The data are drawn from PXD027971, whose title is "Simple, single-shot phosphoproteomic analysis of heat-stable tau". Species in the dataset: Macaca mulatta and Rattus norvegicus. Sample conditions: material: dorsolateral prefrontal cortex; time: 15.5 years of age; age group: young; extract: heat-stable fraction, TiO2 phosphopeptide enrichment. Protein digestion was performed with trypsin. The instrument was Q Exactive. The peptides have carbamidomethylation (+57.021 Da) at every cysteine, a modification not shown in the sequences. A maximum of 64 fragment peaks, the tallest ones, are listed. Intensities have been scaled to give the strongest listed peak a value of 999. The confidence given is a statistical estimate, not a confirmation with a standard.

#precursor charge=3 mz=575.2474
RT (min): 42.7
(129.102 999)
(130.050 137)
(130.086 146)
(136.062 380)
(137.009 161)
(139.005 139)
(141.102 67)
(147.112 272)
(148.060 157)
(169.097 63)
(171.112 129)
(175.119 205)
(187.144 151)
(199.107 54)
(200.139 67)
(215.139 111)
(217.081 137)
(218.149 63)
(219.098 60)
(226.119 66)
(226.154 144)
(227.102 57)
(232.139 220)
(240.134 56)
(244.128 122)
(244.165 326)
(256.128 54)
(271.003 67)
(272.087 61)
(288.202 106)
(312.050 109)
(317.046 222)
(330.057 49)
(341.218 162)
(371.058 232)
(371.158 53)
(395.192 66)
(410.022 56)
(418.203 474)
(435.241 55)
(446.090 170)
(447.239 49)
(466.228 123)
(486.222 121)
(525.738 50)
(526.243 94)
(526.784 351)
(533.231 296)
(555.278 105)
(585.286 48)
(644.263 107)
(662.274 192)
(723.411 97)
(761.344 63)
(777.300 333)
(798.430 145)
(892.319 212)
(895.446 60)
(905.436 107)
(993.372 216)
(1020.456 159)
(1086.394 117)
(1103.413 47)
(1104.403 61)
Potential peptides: {"ITDSSVQTDDEDGEGR": 0.99}
Monoisotopic mass: 1722.7180 Da; Cleavages seen: 9 of 15; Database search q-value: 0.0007
Interpreted peaks:
| m/z | ion |
|---|---|
| 418.20 | y4 |
| 777.30 | y7 |
| 533.23 | y5 |
| 232.14 | y2 |
| 993.37 | y9 |
| 892.32 | y8 |
| 175.12 | y1 |
| 662.27 | y6 |
| 187.14 | a2 |
| 486.22 | b5-H2O |
| 215.14 | b2 |
| 644.26 | y6-H2O |
| 1104.40 | y10-NH3 |
| 585.29 | b6-H2O |
| 1103.41 | y10-H2O |